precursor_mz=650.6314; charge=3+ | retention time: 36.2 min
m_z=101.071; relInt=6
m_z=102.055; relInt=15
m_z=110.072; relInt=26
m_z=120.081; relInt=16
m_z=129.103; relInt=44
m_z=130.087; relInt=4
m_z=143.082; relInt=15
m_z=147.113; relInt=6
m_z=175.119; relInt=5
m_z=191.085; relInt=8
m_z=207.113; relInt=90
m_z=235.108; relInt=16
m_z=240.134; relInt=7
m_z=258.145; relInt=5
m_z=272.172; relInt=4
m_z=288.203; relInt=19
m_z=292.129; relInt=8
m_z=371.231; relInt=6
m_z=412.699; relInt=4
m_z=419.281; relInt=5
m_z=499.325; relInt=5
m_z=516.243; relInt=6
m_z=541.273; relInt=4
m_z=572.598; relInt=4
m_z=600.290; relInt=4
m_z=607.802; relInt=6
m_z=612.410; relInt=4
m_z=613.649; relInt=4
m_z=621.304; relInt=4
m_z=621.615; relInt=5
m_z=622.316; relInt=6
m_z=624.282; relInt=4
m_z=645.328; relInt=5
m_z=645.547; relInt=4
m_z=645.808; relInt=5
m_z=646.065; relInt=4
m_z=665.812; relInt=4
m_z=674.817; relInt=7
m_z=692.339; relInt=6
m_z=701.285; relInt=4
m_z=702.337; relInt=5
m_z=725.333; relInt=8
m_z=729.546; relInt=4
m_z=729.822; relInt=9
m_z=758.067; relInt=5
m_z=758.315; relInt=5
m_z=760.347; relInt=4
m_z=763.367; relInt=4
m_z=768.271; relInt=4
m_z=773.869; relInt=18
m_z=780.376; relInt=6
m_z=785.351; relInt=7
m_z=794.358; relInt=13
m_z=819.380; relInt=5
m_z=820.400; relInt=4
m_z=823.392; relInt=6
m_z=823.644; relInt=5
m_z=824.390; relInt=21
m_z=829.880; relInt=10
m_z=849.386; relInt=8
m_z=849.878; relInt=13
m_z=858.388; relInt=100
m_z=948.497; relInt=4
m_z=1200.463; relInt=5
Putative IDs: {"SFGAEEDHEKQATQNMK": 0.99}
Chemical formula: C80H124N24O31S
Precursor mass error: +7.1 ppm
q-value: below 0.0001
Assignments:
m_z=101.071; relInt=6; id=imm(Q)
m_z=102.055; relInt=15; id=imm(E)
m_z=110.072; relInt=26; id=imm(H)
m_z=120.081; relInt=16; id=imm(F)
m_z=129.103; relInt=44; id=y1-H2O
m_z=130.087; relInt=4; id=y1-NH3
m_z=143.082; relInt=15; id=?
m_z=147.113; relInt=6; id=y1
m_z=175.119; relInt=5; id=?
m_z=191.085; relInt=8; id=?
m_z=207.113; relInt=90; id=a2
m_z=235.108; relInt=16; id=b2
m_z=240.134; relInt=7; id=int EK-H2O
m_z=258.145; relInt=5; id=int EK
m_z=272.172; relInt=4; id=?
m_z=288.203; relInt=19; id=?
m_z=292.129; relInt=8; id=b3
m_z=371.231; relInt=6; id=?
m_z=412.699; relInt=4; id=?
m_z=419.281; relInt=5; id=?
m_z=499.325; relInt=5; id=?
m_z=516.243; relInt=6; id=?
m_z=541.273; relInt=4; id=?
m_z=572.598; relInt=4; id=y15³⁺
m_z=600.290; relInt=4; id=?
m_z=607.802; relInt=6; id=y10²⁺
m_z=612.410; relInt=4; id=?
m_z=613.649; relInt=4; id=?
m_z=621.304; relInt=4; id=y5
m_z=621.615; relInt=5; id=y16³⁺
m_z=622.316; relInt=6; id=?
m_z=624.282; relInt=4; id=?
m_z=645.328; relInt=5; id=?
m_z=645.547; relInt=4; id=?
m_z=645.808; relInt=5; id=?
m_z=646.065; relInt=4; id=?
m_z=665.812; relInt=4; id=?
m_z=674.817; relInt=7; id=?
m_z=692.339; relInt=6; id=y6
m_z=701.285; relInt=4; id=?
m_z=702.337; relInt=5; id=?
m_z=725.333; relInt=8; id=?
m_z=729.546; relInt=4; id=?
m_z=729.822; relInt=9; id=?
m_z=758.067; relInt=5; id=?
m_z=758.315; relInt=5; id=?
m_z=760.347; relInt=4; id=?
m_z=763.367; relInt=4; id=?
m_z=768.271; relInt=4; id=?
m_z=773.869; relInt=18; id=?
m_z=780.376; relInt=6; id=?
m_z=785.351; relInt=7; id=y13-H2O²⁺
m_z=794.358; relInt=13; id=y13²⁺
m_z=819.380; relInt=5; id=?
m_z=820.400; relInt=4; id=y7
m_z=823.392; relInt=6; id=?
m_z=823.644; relInt=5; id=?
m_z=824.390; relInt=21; id=?
m_z=829.880; relInt=10; id=y14²⁺
m_z=849.386; relInt=8; id=y15-H2O²⁺
m_z=849.878; relInt=13; id=y15-NH3²⁺
m_z=858.388; relInt=100; id=y15²⁺
m_z=948.497; relInt=4; id=y8
m_z=1200.463; relInt=5; id=?

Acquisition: Sample details: material: tempeh; extract: SDS lysate, S-Trap tryptic peptides. Peptides were generated by digestion with trypsin. Instrument = Orbitrap Exploris 480; fragmentation = HCD.